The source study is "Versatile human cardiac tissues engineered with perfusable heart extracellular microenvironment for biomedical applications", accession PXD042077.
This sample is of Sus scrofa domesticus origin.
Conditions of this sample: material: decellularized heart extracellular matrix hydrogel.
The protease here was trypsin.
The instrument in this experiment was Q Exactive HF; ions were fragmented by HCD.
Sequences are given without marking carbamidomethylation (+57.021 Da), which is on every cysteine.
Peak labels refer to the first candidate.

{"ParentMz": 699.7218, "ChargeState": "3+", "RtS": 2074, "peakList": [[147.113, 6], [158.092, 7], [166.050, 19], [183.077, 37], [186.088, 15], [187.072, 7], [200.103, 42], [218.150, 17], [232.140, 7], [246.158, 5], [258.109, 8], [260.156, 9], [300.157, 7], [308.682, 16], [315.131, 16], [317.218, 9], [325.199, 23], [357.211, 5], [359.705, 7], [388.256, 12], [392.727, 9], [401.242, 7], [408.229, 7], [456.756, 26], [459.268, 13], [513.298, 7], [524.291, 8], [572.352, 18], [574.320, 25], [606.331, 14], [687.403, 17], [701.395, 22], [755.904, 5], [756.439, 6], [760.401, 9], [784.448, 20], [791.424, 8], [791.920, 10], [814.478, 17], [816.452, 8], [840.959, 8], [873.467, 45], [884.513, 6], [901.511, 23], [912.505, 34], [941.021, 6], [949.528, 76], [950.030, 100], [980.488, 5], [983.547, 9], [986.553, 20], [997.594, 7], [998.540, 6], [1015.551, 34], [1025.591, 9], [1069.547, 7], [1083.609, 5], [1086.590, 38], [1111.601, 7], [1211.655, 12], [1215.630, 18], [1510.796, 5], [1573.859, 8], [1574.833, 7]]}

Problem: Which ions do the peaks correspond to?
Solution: 147.113 (y1), 218.150 (y2), 317.218 (y3), 388.256 (y4), 574.320 (y6), 687.403 (y7), 816.452 (y8), 873.467 (y9), 986.553 (y10), 1573.859 (y16), 949.528 (y19(2+)), 200.103 (b2), 524.291 (b5), 359.705 (b7(2+)), 408.229 (b8(2+)), 912.505 (b9), 456.756 (b9(2+)), 983.547 (b10), 1111.601 (b11), 941.021 (y19-NH3(2+)), 183.077 (b2-NH3), 884.513 (a9), 1083.609 (a11), 187.072 (GE internal), 258.109 (GEA internal), 300.157 (LGE internal), 325.199 (PAR internal), 950.030 (y19(2+) M+1)

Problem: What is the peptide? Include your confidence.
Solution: AQPARPPPPAQLGEIGEAVAK - 99%

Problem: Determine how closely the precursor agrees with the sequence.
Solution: Using the theoretical m/z of 699.7199, one obtains an error of +2.7 ppm.

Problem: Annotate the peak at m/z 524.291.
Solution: m/z: 524.291 | Ion: b5 | Description: the first 5 residues (AQPAR), charge 1+

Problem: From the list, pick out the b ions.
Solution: b2, b5, b7, b8, b9, b10 and b11.

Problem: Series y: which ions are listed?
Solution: y1, y2, y3, y4, y6, y7, y8, y9, y10, y16 and y19.